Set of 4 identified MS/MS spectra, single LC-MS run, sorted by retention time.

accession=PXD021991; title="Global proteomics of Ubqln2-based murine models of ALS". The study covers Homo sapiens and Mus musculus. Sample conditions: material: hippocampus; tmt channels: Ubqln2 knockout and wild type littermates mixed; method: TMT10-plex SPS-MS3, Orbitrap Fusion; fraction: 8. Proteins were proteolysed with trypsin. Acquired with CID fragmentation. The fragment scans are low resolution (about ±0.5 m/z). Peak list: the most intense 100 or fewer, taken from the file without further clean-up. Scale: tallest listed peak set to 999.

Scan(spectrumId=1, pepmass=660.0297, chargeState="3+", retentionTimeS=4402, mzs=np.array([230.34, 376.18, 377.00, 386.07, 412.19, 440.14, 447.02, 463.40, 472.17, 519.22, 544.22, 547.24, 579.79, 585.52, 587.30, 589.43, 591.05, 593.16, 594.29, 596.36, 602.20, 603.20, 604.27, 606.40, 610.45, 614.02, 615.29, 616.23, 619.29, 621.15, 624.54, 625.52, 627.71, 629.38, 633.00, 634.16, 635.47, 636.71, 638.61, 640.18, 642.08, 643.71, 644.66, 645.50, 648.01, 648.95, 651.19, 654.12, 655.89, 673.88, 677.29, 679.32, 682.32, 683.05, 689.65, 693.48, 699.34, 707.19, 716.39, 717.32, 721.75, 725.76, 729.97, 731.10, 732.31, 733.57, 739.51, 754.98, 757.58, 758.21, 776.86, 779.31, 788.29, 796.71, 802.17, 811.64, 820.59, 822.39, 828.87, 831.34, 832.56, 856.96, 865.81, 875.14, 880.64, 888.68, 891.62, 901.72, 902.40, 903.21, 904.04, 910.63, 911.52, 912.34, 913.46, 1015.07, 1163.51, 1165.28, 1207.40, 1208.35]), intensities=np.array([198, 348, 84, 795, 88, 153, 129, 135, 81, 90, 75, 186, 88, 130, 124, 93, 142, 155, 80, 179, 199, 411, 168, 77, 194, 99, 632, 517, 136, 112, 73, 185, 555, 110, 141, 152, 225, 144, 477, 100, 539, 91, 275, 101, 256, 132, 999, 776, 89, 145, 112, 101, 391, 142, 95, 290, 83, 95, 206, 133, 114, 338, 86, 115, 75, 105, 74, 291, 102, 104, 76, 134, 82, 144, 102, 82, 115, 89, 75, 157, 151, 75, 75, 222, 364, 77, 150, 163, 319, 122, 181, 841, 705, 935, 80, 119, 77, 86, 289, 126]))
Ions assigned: 376.18 y1 | 377.00 y1 iso1 | 544.22 y8(2+) | 579.79 y9(2+) | 593.16 b3 | 594.29 b3 iso1 | 615.29 y4 | 654.12 prec-H2O(3+) | 682.32 b10(2+) | 693.48 y11(2+) | 707.19 b4 | 731.10 b11(2+) | 831.34 y13(2+) | 1207.40 b9 | 1208.35 b9 iso1
Candidate: [TMT6plex]-SFENLANSDRPAAK[TMT6plex]
Reliability: firm, 99%
Formula: C80[13C]8H142N22[15N]2O27
Mass error: -0.6 ppm
Cleavages seen: 9 of 13
Protein match: PDZ domain-containing protein 2 (Pdzd2, E9Q1M1)
Position in protein: 2288-2301
Order not fixed by the main ion series: F2-E3, N7-D9

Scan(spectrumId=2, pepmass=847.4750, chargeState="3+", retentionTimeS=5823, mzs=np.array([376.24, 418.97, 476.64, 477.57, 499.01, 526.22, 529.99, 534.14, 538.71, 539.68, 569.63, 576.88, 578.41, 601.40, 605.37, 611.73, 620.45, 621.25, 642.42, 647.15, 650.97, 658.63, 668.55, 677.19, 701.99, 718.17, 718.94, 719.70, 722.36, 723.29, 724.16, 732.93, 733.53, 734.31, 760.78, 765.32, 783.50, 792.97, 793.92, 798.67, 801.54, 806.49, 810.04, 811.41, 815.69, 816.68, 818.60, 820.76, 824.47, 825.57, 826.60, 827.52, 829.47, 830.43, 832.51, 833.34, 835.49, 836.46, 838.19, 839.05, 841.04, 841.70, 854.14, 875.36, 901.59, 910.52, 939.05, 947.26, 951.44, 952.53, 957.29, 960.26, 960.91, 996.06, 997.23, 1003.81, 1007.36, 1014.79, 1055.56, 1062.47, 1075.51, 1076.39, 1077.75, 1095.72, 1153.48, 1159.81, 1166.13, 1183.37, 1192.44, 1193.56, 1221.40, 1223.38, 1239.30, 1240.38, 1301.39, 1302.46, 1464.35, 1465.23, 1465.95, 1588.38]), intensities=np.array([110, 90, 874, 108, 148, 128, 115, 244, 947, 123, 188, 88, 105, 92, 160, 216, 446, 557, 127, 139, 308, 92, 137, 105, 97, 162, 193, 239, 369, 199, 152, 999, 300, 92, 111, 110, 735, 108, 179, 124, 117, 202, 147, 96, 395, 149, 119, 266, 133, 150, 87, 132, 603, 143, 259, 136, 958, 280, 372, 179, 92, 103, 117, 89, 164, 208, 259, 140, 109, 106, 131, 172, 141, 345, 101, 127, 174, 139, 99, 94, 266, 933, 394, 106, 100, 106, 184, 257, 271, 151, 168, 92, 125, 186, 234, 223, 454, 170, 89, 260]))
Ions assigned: 376.24 y1 | 476.64 b7(2+) | 526.22 b8(2+) | 534.14 y3 | 538.71 y9(2+) | 569.63 b9(2+) | 620.45 b10(2+) | 621.25 y4 | 650.97 y11(2+) | 701.99 y12(2+) | 722.36 y5 | 723.29 y5 iso1 | 732.93 b12(2+) | 810.04 b14(2+) | 835.49 y6 | 836.46 y6 iso1 | 1003.81 b18(2+) | 1076.39 y9 | 1077.75 y20(2+) | 1301.39 y11 | 1302.46 y11 iso1
Candidate: [TMT6plex]-RPLSGPDVSTPQPGSLTSGTK[TMT6plex]
Reliability: firm, 99%
Formula: C104[13C]8H188N28[15N]2O36
Mass error: +0.8 ppm
Cleavages seen: 12 of 20
Protein match: Serine/threonine-protein kinase PAK 4 (Pak4, Q8BTW9)
Position in protein: 178-198
Order not fixed by the main ion series: P2-D7, P11-Q12, P13-G14, G19-T20

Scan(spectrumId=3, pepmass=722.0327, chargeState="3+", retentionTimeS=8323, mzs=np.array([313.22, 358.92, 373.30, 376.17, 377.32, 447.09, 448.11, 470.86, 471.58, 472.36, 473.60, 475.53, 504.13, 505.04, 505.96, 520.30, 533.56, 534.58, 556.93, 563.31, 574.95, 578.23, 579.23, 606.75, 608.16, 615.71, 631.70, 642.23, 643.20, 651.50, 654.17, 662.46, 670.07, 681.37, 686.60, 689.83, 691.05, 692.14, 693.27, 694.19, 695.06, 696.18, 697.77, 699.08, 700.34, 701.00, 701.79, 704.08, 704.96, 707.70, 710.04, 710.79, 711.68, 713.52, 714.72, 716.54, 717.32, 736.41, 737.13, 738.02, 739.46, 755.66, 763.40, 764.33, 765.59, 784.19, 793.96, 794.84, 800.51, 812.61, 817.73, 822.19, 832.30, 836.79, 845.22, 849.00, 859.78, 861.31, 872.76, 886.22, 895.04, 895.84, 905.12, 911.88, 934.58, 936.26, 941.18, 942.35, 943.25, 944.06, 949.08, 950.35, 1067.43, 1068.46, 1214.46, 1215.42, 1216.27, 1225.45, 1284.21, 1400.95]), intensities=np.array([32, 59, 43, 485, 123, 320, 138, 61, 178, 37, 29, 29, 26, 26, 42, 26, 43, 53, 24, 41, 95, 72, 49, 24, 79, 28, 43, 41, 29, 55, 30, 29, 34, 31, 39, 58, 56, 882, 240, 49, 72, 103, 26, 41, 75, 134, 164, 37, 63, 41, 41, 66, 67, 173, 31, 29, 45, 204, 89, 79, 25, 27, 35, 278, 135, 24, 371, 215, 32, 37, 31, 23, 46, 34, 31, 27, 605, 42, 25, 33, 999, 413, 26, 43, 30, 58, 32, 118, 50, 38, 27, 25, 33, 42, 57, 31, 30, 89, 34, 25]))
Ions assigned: 376.17 y1 | 377.32 y1 iso1 | 447.09 y2 | 578.23 y3 | 692.14 b11-H2O(2+) | 701.00 b11(2+) | 736.41 b12(2+) | 764.33 y5 | 793.96 b13(2+) | 859.78 b14(2+) | 895.04 b15(2+) | 936.26 b7 | 950.35 y7 | 1067.43 b8 | 1214.46 b9 | 1215.42 b9 iso1
Candidate: [TMT6plex]-GYTAQGEMFSVADMAK[TMT6plex]
Reliability: firm, 99%
Formula: C89[13C]8H152N20[15N]2O29S2
Mass error: +0.8 ppm
Cleavages seen: 8 of 15
Protein match: Actin maturation protease (Actmap, J3QPC3)
Position in protein: 173-188
Order not fixed by the main ion series: G1-E7, S10-V11

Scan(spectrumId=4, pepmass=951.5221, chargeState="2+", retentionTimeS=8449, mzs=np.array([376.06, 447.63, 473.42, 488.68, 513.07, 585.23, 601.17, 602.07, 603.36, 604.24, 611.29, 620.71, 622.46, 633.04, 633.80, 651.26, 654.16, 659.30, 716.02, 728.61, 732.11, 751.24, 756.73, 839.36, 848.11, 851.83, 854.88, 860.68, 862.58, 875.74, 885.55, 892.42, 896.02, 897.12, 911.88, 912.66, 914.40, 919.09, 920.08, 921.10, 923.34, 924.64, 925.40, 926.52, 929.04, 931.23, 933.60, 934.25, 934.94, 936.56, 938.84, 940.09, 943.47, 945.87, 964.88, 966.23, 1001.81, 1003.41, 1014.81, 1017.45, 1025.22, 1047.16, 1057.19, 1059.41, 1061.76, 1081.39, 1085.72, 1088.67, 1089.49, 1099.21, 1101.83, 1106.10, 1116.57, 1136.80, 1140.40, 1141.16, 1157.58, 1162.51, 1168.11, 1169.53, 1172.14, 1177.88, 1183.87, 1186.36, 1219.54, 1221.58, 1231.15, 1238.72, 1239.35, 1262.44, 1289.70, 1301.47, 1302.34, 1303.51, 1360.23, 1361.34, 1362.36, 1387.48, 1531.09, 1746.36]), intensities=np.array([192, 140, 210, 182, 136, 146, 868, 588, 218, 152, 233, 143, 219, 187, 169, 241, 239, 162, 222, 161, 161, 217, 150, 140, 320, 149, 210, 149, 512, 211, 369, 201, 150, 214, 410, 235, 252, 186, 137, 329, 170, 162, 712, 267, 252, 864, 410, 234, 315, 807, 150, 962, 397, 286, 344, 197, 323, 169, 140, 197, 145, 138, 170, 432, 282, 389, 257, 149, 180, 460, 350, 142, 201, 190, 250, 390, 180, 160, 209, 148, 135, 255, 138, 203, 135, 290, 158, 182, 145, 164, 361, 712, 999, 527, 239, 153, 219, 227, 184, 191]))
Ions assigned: 659.30 y6 | 716.02 y7 | 931.23 y9 | 1059.41 y10 | 1081.39 b5-H2O | 1169.53 b6-NH3 | 1186.36 b6
Candidate: [TMT6plex]-K[TMT6plex]QQQQSGGWGSPR
Reliability: good, 90%
Formula: C76[13C]8H134N24[15N]2O24
Mass error: +1.2 ppm
Cleavages seen: 4 of 12
Order not fixed by the main ion series: K1-Q3, Q5-S6, G8-R13